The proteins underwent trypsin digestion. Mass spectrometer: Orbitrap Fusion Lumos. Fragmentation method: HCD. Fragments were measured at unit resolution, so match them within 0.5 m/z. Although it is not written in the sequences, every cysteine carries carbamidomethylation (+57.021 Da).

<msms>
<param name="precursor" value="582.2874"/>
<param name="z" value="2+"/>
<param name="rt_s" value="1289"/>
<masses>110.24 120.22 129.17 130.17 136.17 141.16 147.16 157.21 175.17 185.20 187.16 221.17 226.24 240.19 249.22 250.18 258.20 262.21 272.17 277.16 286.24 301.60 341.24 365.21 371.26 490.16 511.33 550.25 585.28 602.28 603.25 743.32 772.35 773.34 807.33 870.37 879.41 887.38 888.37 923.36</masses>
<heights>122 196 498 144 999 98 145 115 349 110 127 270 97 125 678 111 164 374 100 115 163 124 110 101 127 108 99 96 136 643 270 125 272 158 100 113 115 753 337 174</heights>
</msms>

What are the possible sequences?
YLNGIPEDSR (prob. 99%)

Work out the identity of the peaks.
175.17 y1, 249.22 a2, 262.21 y2, 277.16 b2, 585.28 y5-H2O, 603.25 y5, 773.34 y7, 870.37 y8-NH3, 887.38 y8, 888.37 y8 M+1

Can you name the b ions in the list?
b2.

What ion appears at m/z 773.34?
The ion observed at m/z 773.34 is y7. It represents the last 7 residues (GIPEDSR), charge 1+.

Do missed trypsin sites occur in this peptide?
Zero.

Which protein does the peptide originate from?
L-glyceraldehyde 3-phosphate reductase (gpr, Q8X529), residues 234 to 243.